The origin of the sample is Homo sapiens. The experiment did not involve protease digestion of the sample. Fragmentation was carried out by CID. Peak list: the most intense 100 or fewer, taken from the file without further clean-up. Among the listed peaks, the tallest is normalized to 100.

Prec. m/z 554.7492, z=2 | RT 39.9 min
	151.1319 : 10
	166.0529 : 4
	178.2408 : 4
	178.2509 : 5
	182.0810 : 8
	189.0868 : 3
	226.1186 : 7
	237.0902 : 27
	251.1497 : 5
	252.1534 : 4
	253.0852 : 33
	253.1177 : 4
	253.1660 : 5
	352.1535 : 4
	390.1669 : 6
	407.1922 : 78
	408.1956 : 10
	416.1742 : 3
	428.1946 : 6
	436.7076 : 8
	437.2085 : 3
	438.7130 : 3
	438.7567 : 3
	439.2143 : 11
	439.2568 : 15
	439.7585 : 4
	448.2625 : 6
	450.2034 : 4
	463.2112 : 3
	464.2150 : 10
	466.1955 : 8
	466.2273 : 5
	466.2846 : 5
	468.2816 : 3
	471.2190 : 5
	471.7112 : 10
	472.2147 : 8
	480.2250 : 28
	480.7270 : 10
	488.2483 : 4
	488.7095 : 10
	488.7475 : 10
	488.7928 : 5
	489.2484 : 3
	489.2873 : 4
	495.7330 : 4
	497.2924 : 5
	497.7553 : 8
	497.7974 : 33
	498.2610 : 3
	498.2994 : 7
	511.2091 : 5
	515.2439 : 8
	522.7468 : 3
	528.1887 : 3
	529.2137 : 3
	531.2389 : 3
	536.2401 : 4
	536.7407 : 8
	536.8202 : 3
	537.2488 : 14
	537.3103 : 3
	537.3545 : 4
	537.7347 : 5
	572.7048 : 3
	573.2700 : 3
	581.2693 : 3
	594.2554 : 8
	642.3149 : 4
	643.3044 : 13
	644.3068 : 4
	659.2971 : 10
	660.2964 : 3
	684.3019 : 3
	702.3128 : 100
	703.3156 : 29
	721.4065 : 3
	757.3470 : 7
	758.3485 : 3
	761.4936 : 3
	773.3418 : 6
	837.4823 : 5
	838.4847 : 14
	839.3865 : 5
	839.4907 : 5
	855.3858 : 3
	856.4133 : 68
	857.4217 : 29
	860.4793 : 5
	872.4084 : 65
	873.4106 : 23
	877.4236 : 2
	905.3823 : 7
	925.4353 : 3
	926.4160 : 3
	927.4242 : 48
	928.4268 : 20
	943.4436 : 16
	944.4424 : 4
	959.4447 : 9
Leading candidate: FHMVQNVSM[Oxidation] - 0.99
Elemental formula: C47H73N13O14S2; Theoretical neutral mass: 1107.4841 Da; Mass error: -0.3 ppm; Share of listed intensity explained: 21%; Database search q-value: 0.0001; Source protein: Plexin-D1 (PLXND1, Q9Y4D7); Residues: 1094-1102; Measured neutral mass: 1107.484 Da
Assigned peaks: 166.0529 = y1+, 189.0868 = y2-CH4SO+, 253.0852 = y2+, 352.1535 = y3+, 416.1742 = b3+, 466.1955 = y4+, 515.2439 = b4+, 522.7468 = parent-CH4SO++, 594.2554 = y5+, 643.3044 = b5+, 644.3068 = b5+ isotope, 757.3470 = b6+, 758.3485 = b6+ isotope, 839.3865 = b7-NH3+, 856.4133 = b7+, 857.4217 = b7+ isotope, 925.4353 = b8-H2O+, 926.4160 = b8-NH3+, 943.4436 = b8+, 944.4424 = b8+ isotope